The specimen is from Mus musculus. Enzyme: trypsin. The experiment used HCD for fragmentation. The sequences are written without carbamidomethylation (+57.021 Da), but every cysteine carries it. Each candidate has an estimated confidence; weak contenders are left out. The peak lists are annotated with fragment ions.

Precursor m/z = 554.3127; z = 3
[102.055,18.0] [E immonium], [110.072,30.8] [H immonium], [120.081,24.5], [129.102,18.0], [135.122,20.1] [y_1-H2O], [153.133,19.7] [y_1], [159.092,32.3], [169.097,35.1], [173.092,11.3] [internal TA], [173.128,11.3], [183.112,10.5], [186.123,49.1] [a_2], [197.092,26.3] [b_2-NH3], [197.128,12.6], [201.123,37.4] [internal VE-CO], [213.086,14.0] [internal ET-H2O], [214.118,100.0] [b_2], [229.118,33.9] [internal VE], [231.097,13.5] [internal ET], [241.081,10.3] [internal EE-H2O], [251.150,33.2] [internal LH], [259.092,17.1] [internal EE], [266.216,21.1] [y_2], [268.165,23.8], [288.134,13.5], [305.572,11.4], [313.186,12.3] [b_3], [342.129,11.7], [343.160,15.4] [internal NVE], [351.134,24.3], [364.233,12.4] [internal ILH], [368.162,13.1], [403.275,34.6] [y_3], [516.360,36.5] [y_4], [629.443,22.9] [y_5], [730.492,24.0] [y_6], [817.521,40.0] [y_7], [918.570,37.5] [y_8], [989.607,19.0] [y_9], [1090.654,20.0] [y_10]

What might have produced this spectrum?
VNVEETATSTILHIK[+6.0201] (secure, 99%)

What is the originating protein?
Titin (Ttn, A2ASS6), residues 26147 to 26161.

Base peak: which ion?
The signal at m/z 214.118 is annotated b_2: the first 2 residues (VN), charge 1+.

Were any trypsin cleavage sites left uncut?
Missed sites: 0.

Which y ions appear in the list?
y1, y2, y3, y4, y5, y6, y7, y8, y9 and y10.